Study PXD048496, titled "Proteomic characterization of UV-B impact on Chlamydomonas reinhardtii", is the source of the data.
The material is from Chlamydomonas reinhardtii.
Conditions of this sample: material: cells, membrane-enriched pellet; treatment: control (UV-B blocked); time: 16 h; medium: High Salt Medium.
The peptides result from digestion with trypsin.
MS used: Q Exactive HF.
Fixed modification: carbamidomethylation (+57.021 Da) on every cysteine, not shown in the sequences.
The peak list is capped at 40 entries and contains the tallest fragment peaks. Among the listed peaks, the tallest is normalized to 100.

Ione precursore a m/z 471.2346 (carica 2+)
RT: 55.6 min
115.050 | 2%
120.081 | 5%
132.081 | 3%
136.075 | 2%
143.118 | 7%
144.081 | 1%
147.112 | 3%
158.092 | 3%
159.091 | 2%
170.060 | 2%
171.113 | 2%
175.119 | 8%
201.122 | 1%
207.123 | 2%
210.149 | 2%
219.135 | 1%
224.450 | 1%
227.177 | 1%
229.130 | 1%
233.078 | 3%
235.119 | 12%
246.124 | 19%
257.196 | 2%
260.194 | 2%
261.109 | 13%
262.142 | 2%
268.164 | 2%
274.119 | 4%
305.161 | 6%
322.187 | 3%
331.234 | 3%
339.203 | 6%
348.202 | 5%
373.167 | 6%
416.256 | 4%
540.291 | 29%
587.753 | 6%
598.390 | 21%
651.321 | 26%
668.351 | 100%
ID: SWQAFFR
Reliability: fairly high
Modifications: none
Chemical formula: C46H60N12O10
Monoisotopic mass: 940.4555 Da
Bonds covered: 4 of 6
Neutral mass: 940.455 Da
Residues the ladder does not order: S1-W2, A4-F5
Peak identities: 175.119 (y1) | 322.187 (y2) | 540.291 (y4) | 668.351 (y5) | 274.119 (b2) | 158.092 (y1-NH3) | 305.161 (y2-NH3) | 651.321 (y5-NH3) | 246.124 (a2) | 120.081 (Imm-F) | 159.091 (Imm-W)